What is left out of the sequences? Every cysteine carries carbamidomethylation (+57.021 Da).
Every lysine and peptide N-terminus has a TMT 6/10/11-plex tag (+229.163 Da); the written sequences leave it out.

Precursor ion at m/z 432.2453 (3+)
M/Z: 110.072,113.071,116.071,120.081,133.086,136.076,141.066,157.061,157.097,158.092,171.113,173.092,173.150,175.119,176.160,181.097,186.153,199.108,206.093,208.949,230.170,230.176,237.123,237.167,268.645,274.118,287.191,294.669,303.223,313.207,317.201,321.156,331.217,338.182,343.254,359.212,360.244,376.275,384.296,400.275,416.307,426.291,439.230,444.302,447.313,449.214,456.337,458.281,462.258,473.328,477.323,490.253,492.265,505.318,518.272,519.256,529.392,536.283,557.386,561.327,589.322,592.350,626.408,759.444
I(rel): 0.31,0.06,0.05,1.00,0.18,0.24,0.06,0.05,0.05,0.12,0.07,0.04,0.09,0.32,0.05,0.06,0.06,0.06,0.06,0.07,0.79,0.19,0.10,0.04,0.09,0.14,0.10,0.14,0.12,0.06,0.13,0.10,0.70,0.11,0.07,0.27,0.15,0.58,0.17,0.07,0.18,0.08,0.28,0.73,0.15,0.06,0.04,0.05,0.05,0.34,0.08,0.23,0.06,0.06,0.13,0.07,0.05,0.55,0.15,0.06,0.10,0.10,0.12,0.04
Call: TLLSDPTYR 0.99
Monoisotopic mass: 1293.7132 Da
Backbone bonds with an ion: 7 of 8
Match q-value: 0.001
Protein: Stress-induced-phosphoprotein 1 (STIP1, P31948)
Protein positions: 145-153
Residues the ladder does not order: S4-D5
Assigned peaks: y1 = 175.119, y2 = 338.182, y3 = 439.230, y4 = 536.283, y4++ = 268.645, b1 = 331.217, b2 = 444.302, b3 = 557.386, b5 = 759.444, y1-NH3 = 158.092, y2-NH3 = 321.156, y4-H2O = 518.272, y4-NH3 = 519.256, b2-H2O = 426.291, b4-H2O = 626.408, a1 = 303.223, a2 = 416.307, a3 = 529.392, immonium Y = 136.076, cleaved tag = 230.170

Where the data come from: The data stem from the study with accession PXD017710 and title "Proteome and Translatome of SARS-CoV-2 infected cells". The origin of the sample is Homo sapiens. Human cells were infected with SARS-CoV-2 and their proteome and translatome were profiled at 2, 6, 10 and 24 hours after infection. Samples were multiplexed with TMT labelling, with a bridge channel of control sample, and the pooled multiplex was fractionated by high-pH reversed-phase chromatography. Recorded for this sample: run type: fraction series; material: cells; fraction: 4. Proteins were proteolysed with trypsin. These are HCD spectra acquired on Q Exactive HF.